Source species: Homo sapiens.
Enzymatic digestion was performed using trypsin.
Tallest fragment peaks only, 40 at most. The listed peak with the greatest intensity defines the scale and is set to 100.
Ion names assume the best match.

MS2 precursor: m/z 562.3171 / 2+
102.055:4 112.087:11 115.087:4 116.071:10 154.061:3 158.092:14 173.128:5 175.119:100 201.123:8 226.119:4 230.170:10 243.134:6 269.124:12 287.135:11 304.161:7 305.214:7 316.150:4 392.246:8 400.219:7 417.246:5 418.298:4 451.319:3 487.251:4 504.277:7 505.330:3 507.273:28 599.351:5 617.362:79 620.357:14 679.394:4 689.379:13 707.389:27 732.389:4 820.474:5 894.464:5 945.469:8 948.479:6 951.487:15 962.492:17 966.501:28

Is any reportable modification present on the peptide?
Yes, the following: a TMTpro tag on the N-terminus.

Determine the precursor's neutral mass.
Subtract 1.00728 from the m/z and multiply the result by 2: 1122.620 Da.

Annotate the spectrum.
175.119 [y1], 304.161 [y2], 417.246 [y3], 504.277 [y4], 617.362 [y5], 732.389 [y6], 392.246 [b1], 507.273 [b2], 620.357 [b3], 707.389 [b4], 820.474 [b5], 158.092 [y1-NH3], 287.135 [y2-NH3], 400.219 [y3-NH3], 487.251 [y4-NH3], 599.351 [y5-H2O], 689.379 [b4-H2O], 679.394 [a4], 173.128 [internal-LS-CO], 201.123 [internal-LS], 243.134 [internal-LE], 316.150 [internal-DLS], 102.055 [immonium E], 112.087 [immonium R-NH3], 305.214 [cleaved tag]

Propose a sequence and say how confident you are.
(+304.21)-SDLSLER
Chance of being right: 0.99

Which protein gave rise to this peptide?
Prostaglandin F2 receptor negative regulator (PTGFRN, Q9P2B2), residues 764 to 770.

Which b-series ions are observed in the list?
b1, b2, b3, b4 and b5.

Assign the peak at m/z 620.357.
mz=620.357; ion=b3; description=the first 3 residues (SDL), charge 1+

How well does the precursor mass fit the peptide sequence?
A theoretical m/z of 562.3175 puts the error at -0.8 ppm.